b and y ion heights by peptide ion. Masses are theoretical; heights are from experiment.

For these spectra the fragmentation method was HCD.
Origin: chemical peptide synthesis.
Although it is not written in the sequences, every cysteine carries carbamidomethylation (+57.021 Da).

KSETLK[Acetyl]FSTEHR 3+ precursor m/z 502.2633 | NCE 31
156.593	4	y2++
175.119	16	y1
216.134	2	b2
271.638	6	y4++
312.178	35	y2
315.154	15	y5++
345.177	4	b3
365.211	10	b6++
388.688	10	y6++
441.220	18	y3
446.225	5	b4
473.741	14	y7++
482.261	2	b8++
530.283	3	y8++
542.268	45	y4
559.309	32	b5
580.807	6	y9++
629.300	100	y5
645.328	3	y10++
688.844	13	y11++
729.414	31	b6
776.369	86	y6
876.483	7	b7
946.474	15	y7
963.515	1	b8
1059.558	2	y8
1160.606	2	y9

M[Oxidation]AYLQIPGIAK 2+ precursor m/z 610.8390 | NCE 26
147.113	6	y1
218.150	19	y2
219.080	60	b2
331.234	1	y3
363.729	1	y7++
382.143	81	b3
388.255	3	y4
420.271	1	y8++
485.308	100	y5
495.227	20	b4
501.803	6	y9++
598.392	38	y6
623.286	16	b5
726.451	62	y7
736.370	24	b6
833.423	1	b7
839.535	83	y8
890.444	2	b8
1002.598	70	y9
1003.528	2	b9
1073.635	10	y10
1074.565	2	b10

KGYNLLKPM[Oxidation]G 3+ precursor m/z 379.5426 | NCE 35
186.124	3	b2
223.075	12	y2
232.119	2	b4++
320.127	100	y3
349.187	14	b3
409.250	1	b7++
448.222	41	y4
457.777	5	b8++
463.230	23	b4
531.294	7	b9++
561.307	17	y5
576.314	12	b5
674.391	2	y6
689.398	5	b6

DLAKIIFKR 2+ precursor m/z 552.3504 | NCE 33
175.119	26	y1
229.118	39	b2
300.155	9	b3
303.214	4	y2
338.729	2	y5++
402.776	25	y6++
428.250	7	b4
438.295	37	y7++
450.282	19	y3
494.837	18	y8++
541.334	16	b5
563.366	72	y4
654.419	4	b6
676.450	100	y5
804.545	40	y6
875.583	37	y7

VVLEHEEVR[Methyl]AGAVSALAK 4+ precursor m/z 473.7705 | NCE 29
147.113	13	y1
199.144	11	b2
218.150	13	y2
331.234	3	y3
402.271	2	y4
479.296	2	y10++
484.604	69	y14+++
489.303	3	y5
527.618	14	y15+++
528.830	13	y11++
553.304	4	b9++
565.313	100	y16+++
593.351	9	y12++
598.335	62	y17+++
652.852	5	b12++
657.872	25	y13++
702.386	1	b13++
726.402	31	y14++
745.902	1	b14++
781.420	1	b15++
790.923	20	y15++
847.465	3	y16++

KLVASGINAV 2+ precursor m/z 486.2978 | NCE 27
118.086	38	y1
189.123	37	y2
242.186	5	b2
303.166	12	y3
335.218	6	b7++
341.255	26	b3
392.240	24	b8++
412.292	19	b4
427.758	35	b9++
499.324	12	b5
556.345	35	b6
560.304	3	y6
631.341	5	y7
669.429	58	b7
783.472	100	b8
854.509	59	b9

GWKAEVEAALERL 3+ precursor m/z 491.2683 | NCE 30
132.102	3	y1
244.108	11	b2
265.668	14	y4++
286.645	3	b5++
288.203	12	y2
301.187	6	y5++
336.179	3	b6++
372.203	3	b3
400.701	5	b7++
417.246	77	y3
436.219	7	b8++
443.240	9	b4
530.330	100	y4
572.283	27	b5
601.367	78	y5
614.848	12	y11++
671.351	31	b6
672.404	75	y6
800.394	21	b7
801.446	17	y7
871.431	15	b8
942.468	9	b9